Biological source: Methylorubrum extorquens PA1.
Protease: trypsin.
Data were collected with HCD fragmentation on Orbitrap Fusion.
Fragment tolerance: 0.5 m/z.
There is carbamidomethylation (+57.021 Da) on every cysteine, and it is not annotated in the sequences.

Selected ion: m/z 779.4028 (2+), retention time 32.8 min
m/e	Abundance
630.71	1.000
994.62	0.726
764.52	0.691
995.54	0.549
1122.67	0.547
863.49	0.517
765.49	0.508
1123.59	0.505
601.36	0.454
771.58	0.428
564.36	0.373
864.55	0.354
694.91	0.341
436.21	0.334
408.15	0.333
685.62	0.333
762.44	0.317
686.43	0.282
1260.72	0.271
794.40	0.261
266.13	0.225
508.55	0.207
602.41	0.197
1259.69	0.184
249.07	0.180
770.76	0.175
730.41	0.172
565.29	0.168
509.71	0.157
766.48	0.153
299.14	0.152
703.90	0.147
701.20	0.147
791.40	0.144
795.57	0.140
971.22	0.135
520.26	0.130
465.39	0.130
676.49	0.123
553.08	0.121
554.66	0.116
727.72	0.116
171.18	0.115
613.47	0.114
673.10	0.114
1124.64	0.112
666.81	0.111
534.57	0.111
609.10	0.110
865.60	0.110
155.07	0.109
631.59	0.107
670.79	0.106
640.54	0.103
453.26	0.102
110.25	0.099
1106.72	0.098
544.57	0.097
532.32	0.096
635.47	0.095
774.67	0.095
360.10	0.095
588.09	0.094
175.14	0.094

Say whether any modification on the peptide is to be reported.
Negative.

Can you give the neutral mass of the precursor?
The calculation (m/z − 1.00728) × 2 returns 1556.791 Da.

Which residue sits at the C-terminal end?
Arginine, symbol R.

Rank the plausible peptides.
VAQHQMVYGALQGR [99%]

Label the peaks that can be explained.
y1 (175.14), y3 (360.10), y6 (601.36), y7 (764.52), y8 (863.49), y9 (994.62), y10 (1122.67), y11 (1259.69), y11++ (630.71), b2 (171.18), b3 (299.14), b4 (436.21), b5 (564.36), b7 (794.40), imm(H) (110.25), b5 M+1 (565.29), y6 M+1 (602.41), b7 M+1 (795.57), y8 M+1 (864.55), y9 M+1 (995.54)

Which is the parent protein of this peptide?
BolA family transcriptional regulator (KEC54_00060, A0A1P8QLZ0), residues 48 to 61 (shared; other genes: 1).

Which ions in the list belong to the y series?
y1, y3, y6, y7, y8, y9, y10 and y11.

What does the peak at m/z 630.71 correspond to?
m/z: 630.71 | Ion: y11++ | Description: the last 11 residues (HQMVYGALQGR), charge 2+